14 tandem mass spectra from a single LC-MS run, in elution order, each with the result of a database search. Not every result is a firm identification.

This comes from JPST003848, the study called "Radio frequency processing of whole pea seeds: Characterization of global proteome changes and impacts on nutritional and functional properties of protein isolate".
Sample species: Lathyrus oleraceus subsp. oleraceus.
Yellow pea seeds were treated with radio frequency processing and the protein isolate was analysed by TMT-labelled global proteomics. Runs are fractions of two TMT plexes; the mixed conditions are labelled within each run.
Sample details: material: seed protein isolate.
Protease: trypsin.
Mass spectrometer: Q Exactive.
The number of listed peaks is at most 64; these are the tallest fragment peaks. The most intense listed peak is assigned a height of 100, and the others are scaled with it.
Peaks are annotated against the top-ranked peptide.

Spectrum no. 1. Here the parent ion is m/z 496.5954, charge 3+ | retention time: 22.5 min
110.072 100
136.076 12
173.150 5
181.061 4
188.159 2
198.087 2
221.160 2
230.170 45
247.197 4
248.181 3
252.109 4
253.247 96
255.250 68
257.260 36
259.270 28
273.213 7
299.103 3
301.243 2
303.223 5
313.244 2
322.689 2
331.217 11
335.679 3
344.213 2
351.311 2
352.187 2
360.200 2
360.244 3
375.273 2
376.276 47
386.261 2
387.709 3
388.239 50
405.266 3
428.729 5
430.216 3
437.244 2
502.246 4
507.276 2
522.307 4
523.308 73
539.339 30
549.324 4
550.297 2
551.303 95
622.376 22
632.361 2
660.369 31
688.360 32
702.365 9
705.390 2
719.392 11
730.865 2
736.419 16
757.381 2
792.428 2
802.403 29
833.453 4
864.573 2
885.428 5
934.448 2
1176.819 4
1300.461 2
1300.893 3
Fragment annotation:
m/z 376.276: y(1)
m/z 539.339: y(2)
m/z 331.217: b(1)
m/z 388.239: b(2)
m/z 551.303: b(3)
m/z 688.360: b(4)
m/z 802.403: b(5)
m/z 522.307: y(2)-NH3
m/z 622.376: y(3)-CH4SO
m/z 736.419: y(4)-CH4SO
m/z 335.679: b(4)-H2O^2+
m/z 303.223: a(1)
m/z 360.244: a(2)
m/z 523.308: a(3)
m/z 660.369: a(4)
m/z 252.109: int. HN
m/z 110.072: imm. H
m/z 136.076: imm. Y
m/z 230.170: whole tag
First choice: (tmt)-TGYHNM(ox)YK(tmt) - very high, 99%

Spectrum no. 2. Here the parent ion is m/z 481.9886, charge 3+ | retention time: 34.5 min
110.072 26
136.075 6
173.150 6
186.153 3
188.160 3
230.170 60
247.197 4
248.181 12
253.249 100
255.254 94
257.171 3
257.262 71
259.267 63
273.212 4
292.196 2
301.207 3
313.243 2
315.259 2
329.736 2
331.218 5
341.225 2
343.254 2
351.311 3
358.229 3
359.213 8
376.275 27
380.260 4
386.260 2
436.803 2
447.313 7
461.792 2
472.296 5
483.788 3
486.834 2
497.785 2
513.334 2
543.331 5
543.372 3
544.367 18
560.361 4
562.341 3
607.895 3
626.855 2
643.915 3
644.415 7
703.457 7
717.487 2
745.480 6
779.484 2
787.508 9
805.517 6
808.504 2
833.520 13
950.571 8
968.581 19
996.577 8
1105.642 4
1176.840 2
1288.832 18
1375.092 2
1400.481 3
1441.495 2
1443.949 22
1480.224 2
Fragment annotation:
m/z 376.275: y(1)
m/z 447.313: y(2)
m/z 544.367: y(3)
m/z 486.834: y(5)^2+
m/z 543.372: y(6)^2+
m/z 359.213: b(1)
m/z 472.296: b(2)
m/z 543.331: b(3)
m/z 331.218: a(1)
m/z 1443.949: precursor
m/z 230.170: whole tag
First choice: (tmt)-EIAK(tmt)PAK(tmt) - high, 90%

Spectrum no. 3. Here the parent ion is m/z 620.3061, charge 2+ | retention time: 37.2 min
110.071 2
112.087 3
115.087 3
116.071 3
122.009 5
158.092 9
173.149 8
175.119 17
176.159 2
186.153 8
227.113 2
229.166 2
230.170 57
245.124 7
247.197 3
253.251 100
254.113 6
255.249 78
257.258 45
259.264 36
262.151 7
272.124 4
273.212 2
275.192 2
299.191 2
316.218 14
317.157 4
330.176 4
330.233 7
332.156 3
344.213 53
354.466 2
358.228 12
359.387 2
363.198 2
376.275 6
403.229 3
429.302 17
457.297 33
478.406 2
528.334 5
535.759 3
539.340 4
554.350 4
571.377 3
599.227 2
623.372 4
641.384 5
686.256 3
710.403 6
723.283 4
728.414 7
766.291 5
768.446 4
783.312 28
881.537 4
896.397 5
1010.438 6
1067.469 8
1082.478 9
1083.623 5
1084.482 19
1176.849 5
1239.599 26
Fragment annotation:
m/z 175.119: y(1)
m/z 262.151: y(2)
m/z 363.198: y(3)
m/z 599.227: y(5)
m/z 686.256: y(6)
m/z 783.312: y(7)
m/z 896.397: y(8)
m/z 344.213: b(1)
m/z 457.297: b(2)
m/z 554.350: b(3)
m/z 641.384: b(4)
m/z 728.414: b(5)
m/z 158.092: y(1)-NH3
m/z 245.124: y(2)-NH3
m/z 766.291: y(7)-NH3
m/z 623.372: b(4)-H2O
m/z 710.403: b(5)-H2O
m/z 316.218: a(1)
m/z 429.302: a(2)
m/z 1239.599: precursor
m/z 254.113: int. PSS-H2O
m/z 272.124: int. PSS
m/z 112.087: imm. R-NH3
m/z 230.170: whole tag
First choice: [+229.1629]-NLPSSC[+45.9877]TSR - high, 90%

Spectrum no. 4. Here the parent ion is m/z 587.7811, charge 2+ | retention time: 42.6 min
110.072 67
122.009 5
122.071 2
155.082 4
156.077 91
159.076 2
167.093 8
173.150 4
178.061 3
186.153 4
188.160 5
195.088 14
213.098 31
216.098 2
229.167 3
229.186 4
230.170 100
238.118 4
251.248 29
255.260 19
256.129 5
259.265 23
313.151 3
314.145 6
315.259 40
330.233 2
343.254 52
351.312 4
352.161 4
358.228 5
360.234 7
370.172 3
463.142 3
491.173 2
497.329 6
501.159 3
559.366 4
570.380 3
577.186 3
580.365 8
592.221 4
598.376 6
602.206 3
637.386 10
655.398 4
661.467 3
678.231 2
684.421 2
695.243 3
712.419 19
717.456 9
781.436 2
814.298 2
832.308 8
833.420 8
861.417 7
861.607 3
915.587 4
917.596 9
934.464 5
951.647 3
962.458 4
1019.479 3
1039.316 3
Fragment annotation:
m/z 156.077: y(1)
m/z 213.098: y(2)
m/z 314.145: y(3)
m/z 463.142: y(4)
m/z 577.186: y(6)
m/z 678.231: y(7)
m/z 832.308: y(9)
m/z 343.254: b(1)
m/z 497.329: b(3)
m/z 598.376: b(4)
m/z 655.398: b(5)
m/z 712.419: b(6)
m/z 861.417: b(7)
m/z 962.458: b(8)
m/z 1019.479: b(9)
m/z 195.088: y(2)-H2O
m/z 814.298: y(9)-H2O
m/z 580.365: b(4)-H2O
m/z 637.386: b(5)-H2O
m/z 315.259: a(1)
m/z 570.380: a(4)
m/z 684.421: a(6)
m/z 833.420: a(7)
m/z 934.464: a(8)
m/z 155.082: int. PG
m/z 159.076: int. GT
m/z 216.098: int. GTG
m/z 238.118: int. PGT-H2O
m/z 256.129: int. PGT
m/z 313.151: int. PGTG
m/z 370.172: int. PGTGG
m/z 110.072: imm. H
m/z 230.170: whole tag
First choice: [+229.1629]-LPGTGGC[+45.9877]TGH - high, 90%

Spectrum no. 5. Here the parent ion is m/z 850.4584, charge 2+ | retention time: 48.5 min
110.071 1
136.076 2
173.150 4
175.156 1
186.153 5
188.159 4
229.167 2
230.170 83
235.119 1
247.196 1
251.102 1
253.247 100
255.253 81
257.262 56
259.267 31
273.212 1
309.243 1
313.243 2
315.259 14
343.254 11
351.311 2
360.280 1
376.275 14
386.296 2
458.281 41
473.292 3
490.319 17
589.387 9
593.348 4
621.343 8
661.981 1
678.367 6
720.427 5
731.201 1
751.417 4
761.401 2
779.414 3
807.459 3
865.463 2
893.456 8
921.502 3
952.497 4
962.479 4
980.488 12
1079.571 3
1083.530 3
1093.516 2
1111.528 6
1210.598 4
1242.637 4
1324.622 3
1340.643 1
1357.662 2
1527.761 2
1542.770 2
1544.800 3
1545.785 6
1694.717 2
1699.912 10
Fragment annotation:
m/z 376.275: y(1)
m/z 490.319: y(2)
m/z 589.387: y(3)
m/z 720.427: y(4)
m/z 807.459: y(5)
m/z 921.502: y(6)
m/z 1079.571: y(8)
m/z 1242.637: y(9)
m/z 1357.662: y(10)
m/z 343.254: b(1)
m/z 458.281: b(2)
m/z 621.343: b(3)
m/z 678.367: b(4)
m/z 779.414: b(5)
m/z 893.456: b(6)
m/z 980.488: b(7)
m/z 1111.528: b(8)
m/z 1210.598: b(9)
m/z 473.292: y(2)-NH3
m/z 1340.643: y(10)-NH3
m/z 761.401: b(5)-H2O
m/z 962.479: b(7)-H2O
m/z 1093.516: b(8)-H2O
m/z 315.259: a(1)
m/z 593.348: a(3)
m/z 751.417: a(5)
m/z 865.463: a(6)
m/z 952.497: a(7)
m/z 1083.530: a(8)
m/z 1699.912: precursor
m/z 136.076: imm. Y
m/z 230.170: whole tag
First choice: (tmt)-IDYGTNSMVNK(tmt) - very high, 99%
Protein's organism: Pisum sativum

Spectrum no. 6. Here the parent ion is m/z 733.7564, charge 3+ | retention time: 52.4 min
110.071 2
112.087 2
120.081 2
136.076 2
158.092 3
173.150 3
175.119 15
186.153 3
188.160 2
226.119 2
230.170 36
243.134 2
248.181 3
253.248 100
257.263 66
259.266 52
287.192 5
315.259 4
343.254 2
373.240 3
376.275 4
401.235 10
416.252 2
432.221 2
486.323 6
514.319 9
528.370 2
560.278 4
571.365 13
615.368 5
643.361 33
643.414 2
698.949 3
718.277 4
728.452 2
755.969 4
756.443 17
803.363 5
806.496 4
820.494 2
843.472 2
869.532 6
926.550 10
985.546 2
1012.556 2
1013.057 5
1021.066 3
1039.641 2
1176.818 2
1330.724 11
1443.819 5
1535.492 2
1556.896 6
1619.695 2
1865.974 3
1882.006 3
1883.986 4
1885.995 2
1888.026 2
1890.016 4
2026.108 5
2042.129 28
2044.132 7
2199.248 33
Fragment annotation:
m/z 175.119: y(1)
m/z 432.221: y(3)
m/z 560.278: y(4)
m/z 803.363: y(6)
m/z 1330.724: y(9)
m/z 1443.819: y(10)
m/z 1556.896: y(11)
m/z 843.472: y(12)^2+
m/z 287.192: b(1)
m/z 401.235: b(2)
m/z 514.319: b(3)
m/z 643.361: b(4)
m/z 756.443: b(5)
m/z 869.532: b(6)
m/z 926.550: b(7)
m/z 1039.641: b(8)
m/z 698.949: b(9)^2+
m/z 755.969: b(10)^2+
m/z 820.494: b(11)^2+
m/z 158.092: y(1)-NH3
m/z 373.240: a(2)
m/z 486.323: a(3)
m/z 615.368: a(4)
m/z 728.452: a(5)
m/z 2199.248: precursor
m/z 528.370: int. GLK(tmt)
m/z 112.087: imm. R-NH3
m/z 230.170: whole tag
First choice: (tmt)-GNLELLGLK(tmt)NEQQER - very high, 99%

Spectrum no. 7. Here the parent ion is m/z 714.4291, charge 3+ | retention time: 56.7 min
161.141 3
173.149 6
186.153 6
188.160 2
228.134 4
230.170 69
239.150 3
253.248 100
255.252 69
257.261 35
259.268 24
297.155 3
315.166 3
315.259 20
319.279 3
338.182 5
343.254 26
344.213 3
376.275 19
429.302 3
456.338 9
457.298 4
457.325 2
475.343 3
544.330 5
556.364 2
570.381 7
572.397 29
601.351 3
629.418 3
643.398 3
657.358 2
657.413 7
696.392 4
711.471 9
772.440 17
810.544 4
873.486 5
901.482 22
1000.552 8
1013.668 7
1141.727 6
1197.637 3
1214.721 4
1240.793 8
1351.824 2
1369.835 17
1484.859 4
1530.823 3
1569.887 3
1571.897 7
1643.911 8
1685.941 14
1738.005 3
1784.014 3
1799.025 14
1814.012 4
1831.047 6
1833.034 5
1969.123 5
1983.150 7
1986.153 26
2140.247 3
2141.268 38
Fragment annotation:
m/z 376.275: y(1)
m/z 475.343: y(2)
m/z 572.397: y(3)
m/z 1013.668: y(7)
m/z 1141.727: y(8)
m/z 1240.793: y(9)
m/z 1369.835: y(10)
m/z 1484.859: y(11)
m/z 1571.897: y(12)
m/z 1685.941: y(13)
m/z 1799.025: y(14)
m/z 343.254: b(1)
m/z 456.338: b(2)
m/z 570.381: b(3)
m/z 657.413: b(4)
m/z 772.440: b(5)
m/z 901.482: b(6)
m/z 1000.552: b(7)
m/z 1569.887: b(12)
m/z 711.471: y(4)-NH3
m/z 810.544: y(5)-NH3
m/z 1351.824: y(10)-H2O
m/z 1197.637: b(9)-H2O
m/z 315.259: a(1)
m/z 629.418: a(4)
m/z 873.486: a(6)
m/z 2141.268: precursor
m/z 297.155: int. INS-H2O
m/z 315.166: int. INS
m/z 230.170: whole tag
First choice: (tmt)-IINSDEVQSVVRPVK(tmt) - very high, 99%
Protein's organism: Pisum sativum

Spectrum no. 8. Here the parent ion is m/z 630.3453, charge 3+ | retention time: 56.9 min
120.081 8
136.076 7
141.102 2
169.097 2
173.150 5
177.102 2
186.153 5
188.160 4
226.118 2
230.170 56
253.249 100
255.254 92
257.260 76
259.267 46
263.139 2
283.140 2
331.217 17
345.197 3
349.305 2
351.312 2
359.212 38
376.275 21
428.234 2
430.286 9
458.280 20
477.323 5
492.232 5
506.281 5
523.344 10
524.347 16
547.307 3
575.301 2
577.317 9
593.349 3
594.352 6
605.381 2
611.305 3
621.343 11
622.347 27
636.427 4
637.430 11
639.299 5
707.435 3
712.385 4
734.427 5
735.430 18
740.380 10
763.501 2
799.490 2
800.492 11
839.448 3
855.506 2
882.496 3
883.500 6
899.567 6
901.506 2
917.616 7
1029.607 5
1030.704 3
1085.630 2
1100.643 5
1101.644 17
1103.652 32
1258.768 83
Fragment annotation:
m/z 376.275: y(1)
m/z 477.323: y(2)
m/z 605.381: y(3)
m/z 882.496: y(5)
m/z 506.281: b(2)
m/z 577.317: b(3)
m/z 740.380: b(4)
m/z 839.448: b(5)
m/z 712.385: a(4)
m/z 120.081: imm. F
m/z 136.076: imm. Y
m/z 230.170: whole tag
First choice: (tmt)-FEAYVPANYQTK(tmt) - high, 90%
Protein's organism: Pisum sativum

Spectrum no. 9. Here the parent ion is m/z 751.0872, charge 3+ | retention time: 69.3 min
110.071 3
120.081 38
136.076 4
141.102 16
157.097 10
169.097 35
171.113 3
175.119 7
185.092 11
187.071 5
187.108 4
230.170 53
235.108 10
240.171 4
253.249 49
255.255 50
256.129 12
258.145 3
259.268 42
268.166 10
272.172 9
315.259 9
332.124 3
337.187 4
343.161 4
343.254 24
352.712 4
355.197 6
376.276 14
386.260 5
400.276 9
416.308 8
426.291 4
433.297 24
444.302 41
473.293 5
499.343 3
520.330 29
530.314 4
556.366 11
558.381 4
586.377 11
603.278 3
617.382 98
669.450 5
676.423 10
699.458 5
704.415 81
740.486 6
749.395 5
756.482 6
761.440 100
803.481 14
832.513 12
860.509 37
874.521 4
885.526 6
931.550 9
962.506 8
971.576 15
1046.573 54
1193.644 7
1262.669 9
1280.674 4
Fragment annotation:
m/z 376.276: y(1)
m/z 433.297: y(2)
m/z 520.330: y(3)
m/z 617.382: y(4)
m/z 352.712: y(5)^2+
m/z 803.481: y(6)
m/z 874.521: y(7)
m/z 971.576: y(8)
m/z 343.254: b(1)
m/z 444.302: b(2)
m/z 704.415: b(4)
m/z 761.440: b(5)
m/z 860.509: b(6)
m/z 931.550: b(7)
m/z 1046.573: b(8)
m/z 1193.644: b(9)
m/z 1280.674: b(10)
m/z 426.291: b(2)-H2O
m/z 1262.669: b(10)-H2O
m/z 315.259: a(1)
m/z 416.308: a(2)
m/z 676.423: a(4)
m/z 832.513: a(6)
m/z 141.102: int. PA-CO
m/z 157.097: int. GV
m/z 169.097: int. PA
m/z 171.113: int. VA
m/z 185.092: int. SP
m/z 187.071: int. AD
m/z 187.108: int. VS
m/z 235.108: int. FS
m/z 256.129: int. SPA
m/z 258.145: int. AVS
m/z 268.166: int. PAV
m/z 343.161: int. GVAD
m/z 355.197: int. SPAV
m/z 603.278: int. PYGVAD
m/z 120.081: imm. F
m/z 136.076: imm. Y
m/z 230.170: whole tag
First choice: (tmt)-LTPYGVADFSPAVSPSGK(tmt) - very high, 99%
Protein's organism: Pisum sativum

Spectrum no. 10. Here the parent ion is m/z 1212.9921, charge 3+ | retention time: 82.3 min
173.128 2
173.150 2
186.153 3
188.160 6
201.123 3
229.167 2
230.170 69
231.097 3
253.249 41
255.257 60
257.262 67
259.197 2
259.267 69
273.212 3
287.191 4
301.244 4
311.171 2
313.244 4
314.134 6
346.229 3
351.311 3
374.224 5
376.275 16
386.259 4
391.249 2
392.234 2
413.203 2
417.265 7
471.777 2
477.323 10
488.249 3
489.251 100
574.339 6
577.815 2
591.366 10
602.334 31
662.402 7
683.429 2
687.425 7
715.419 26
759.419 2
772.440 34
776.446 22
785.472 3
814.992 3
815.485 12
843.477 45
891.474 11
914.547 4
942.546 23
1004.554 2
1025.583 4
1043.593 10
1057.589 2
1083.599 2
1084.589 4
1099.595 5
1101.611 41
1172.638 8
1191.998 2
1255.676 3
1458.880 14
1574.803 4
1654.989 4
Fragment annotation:
m/z 376.275: y(1)
m/z 477.323: y(2)
m/z 591.366: y(3)
m/z 662.402: y(4)
m/z 776.446: y(5)
m/z 891.474: y(6)
m/z 1004.554: y(7)
m/z 1101.611: y(8)
m/z 1458.880: y(9)
m/z 287.191: b(1)
m/z 374.224: b(2)
m/z 489.251: b(3)
m/z 602.334: b(4)
m/z 715.419: b(5)
m/z 772.440: b(6)
m/z 843.477: b(7)
m/z 942.546: b(8)
m/z 1043.593: b(9)
m/z 1172.638: b(10)
m/z 1574.803: b(14)
m/z 574.339: y(3)-NH3
m/z 759.419: y(5)-NH3
m/z 1083.599: y(8)-H2O
m/z 1084.589: y(8)-NH3
m/z 1654.989: y(11)-CH4SO
m/z 1025.583: b(9)-H2O
m/z 1255.676: b(11)-H2O
m/z 259.197: a(1)
m/z 346.229: a(2)
m/z 687.425: a(5)
m/z 815.485: a(7)
m/z 914.547: a(8)
m/z 173.128: int. VT-CO
m/z 201.123: int. VT
m/z 231.097: int. TE
m/z 683.429: int. K(tmt)PID
m/z 230.170: whole tag
First choice: (tmt)-GSDILGAVTETVSDIGSSM(ox)IK(tmt)PIDNANTK(tmt) - very high, 99%

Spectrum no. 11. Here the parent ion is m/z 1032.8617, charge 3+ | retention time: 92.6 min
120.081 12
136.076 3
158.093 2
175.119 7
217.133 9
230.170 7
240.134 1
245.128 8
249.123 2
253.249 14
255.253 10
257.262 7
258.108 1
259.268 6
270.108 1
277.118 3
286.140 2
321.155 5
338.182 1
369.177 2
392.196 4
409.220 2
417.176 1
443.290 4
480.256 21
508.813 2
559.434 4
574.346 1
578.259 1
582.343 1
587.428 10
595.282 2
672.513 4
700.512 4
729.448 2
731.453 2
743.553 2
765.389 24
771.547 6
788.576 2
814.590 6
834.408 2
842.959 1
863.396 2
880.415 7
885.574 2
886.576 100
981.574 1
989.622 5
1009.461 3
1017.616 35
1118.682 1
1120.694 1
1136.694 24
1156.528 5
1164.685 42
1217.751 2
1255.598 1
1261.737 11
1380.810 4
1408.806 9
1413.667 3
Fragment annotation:
m/z 175.119: y(1)
m/z 338.182: y(2)
m/z 409.220: y(3)
m/z 480.256: y(4)
m/z 595.282: y(5)
m/z 765.389: y(7)
m/z 1255.598: y(22)^2+
m/z 587.428: b(1)
m/z 700.512: b(2)
m/z 771.547: b(3)
m/z 886.576: b(4)
m/z 1017.616: b(5)
m/z 1164.685: b(6)
m/z 1261.737: b(7)
m/z 1408.806: b(8)
m/z 842.959: b(10)^2+
m/z 158.093: y(1)-NH3
m/z 321.155: y(2)-NH3
m/z 392.196: y(3)-NH3
m/z 578.259: y(5)-NH3
m/z 559.434: a(1)
m/z 672.513: a(2)
m/z 743.553: a(3)
m/z 989.622: a(5)
m/z 1136.694: a(6)
m/z 1380.810: a(8)
m/z 217.133: int. FP-CO
m/z 245.128: int. FP
m/z 249.123: int. FE-CO
m/z 258.108: int. DAA
m/z 277.118: int. FE
m/z 286.140: int. GID
m/z 120.081: imm. F
m/z 136.076: imm. Y
m/z 230.170: whole tag
First choice: (tmt)-K(tmt)IADMFPFFEGTVFENGIDAAYR - high, 90%

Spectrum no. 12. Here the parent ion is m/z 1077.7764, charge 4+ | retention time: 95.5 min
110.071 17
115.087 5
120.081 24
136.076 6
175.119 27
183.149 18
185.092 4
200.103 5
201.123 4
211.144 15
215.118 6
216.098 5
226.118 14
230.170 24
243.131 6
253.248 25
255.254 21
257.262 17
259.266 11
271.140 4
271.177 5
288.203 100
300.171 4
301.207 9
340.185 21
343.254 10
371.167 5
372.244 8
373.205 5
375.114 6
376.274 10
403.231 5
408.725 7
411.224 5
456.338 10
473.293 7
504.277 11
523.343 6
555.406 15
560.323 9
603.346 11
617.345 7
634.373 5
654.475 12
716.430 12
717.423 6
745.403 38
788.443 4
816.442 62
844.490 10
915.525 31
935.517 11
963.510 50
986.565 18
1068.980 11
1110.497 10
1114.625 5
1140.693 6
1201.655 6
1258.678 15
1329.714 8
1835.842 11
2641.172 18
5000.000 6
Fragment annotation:
m/z 175.119: y(1)
m/z 288.203: y(2)
m/z 403.231: y(3)
m/z 504.277: y(4)
m/z 603.346: y(5)
m/z 716.430: y(6)
m/z 844.490: y(7)
m/z 915.525: y(8)
m/z 986.565: y(9)
m/z 1114.625: y(10)
m/z 1201.655: y(11)
m/z 1258.678: y(12)
m/z 1329.714: y(13)
m/z 301.207: b(1)
m/z 372.244: b(2)
m/z 473.293: b(3)
m/z 560.323: b(4)
m/z 617.345: b(5)
m/z 745.403: b(6)
m/z 816.442: b(7)
m/z 963.510: b(8)
m/z 1835.842: b(15)
m/z 1068.980: b(17)^2+
m/z 271.177: y(2)-NH3
m/z 1110.497: b(18)-H2O^2+
m/z 788.443: a(7)
m/z 935.517: a(8)
m/z 183.149: int. PL-CO
m/z 200.103: int. QA
m/z 201.123: int. LS
m/z 211.144: int. PL
m/z 216.098: int. SQ
m/z 226.118: int. PQ
m/z 271.140: int. QAA
m/z 340.185: int. PLE
m/z 375.114: int. PQC[+45.9877]
m/z 411.224: int. PLEA
m/z 110.071: imm. H
m/z 120.081: imm. F
m/z 230.170: whole tag
First choice: [+229.1629]-AATSGQAFPQC[+45.9877]VFDHWDTLSSDPLEAGSQAAQLVTDIR - high, 90%
Protein's organism: Pisum sativum

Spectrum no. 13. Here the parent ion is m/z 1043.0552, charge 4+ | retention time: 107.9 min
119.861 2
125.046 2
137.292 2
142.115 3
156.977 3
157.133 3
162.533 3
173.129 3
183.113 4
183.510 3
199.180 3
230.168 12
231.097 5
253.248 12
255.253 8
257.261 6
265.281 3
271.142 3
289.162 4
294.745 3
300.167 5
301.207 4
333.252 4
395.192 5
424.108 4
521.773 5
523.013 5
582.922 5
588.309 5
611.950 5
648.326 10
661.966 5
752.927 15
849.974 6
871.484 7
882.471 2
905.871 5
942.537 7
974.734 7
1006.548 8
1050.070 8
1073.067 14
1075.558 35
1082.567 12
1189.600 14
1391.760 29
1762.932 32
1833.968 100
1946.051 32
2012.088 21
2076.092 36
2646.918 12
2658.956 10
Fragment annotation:
m/z 289.162: y(2)
m/z 301.207: b(1)
m/z 648.326: b(4)
m/z 1391.760: b(9)
m/z 752.927: b(10)^2+
m/z 1762.932: b(12)
m/z 1833.968: b(13)
m/z 2076.092: b(15)
m/z 1075.558: y(10)-CH4SO
m/z 1189.600: y(11)-CH4SO
m/z 2012.088: b(15)-CH4SO
m/z 1073.067: b(16)-H2O^2+
m/z 231.097: int. TE
m/z 230.168: whole tag
First choice: (tmt)-AM(ox)EAISEGK(tmt)LEEAIESLTEAIILNPTSAIM(ox)YANR - low, 60%

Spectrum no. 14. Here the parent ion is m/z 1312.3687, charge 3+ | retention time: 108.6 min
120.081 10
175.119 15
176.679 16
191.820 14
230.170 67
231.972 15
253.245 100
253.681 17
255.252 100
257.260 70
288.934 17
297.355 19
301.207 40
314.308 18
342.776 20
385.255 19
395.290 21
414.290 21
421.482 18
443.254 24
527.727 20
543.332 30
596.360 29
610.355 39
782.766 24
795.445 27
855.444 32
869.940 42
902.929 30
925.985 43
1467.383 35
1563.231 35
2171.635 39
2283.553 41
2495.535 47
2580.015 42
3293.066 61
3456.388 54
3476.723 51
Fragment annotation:
m/z 175.119: y(1)
m/z 385.255: y(3)
m/z 301.207: b(1)
m/z 414.290: b(2)
m/z 543.332: b(3)
m/z 610.355: b(7)^2+
m/z 925.985: b(13)^2+
m/z 120.081: imm. F
m/z 230.170: whole tag
First choice: [+229.1629]-AIEGDFK[+229.1629]PGQSC[+45.9877]LIIEDLVTSGTSVLETAAPLR - low, 60%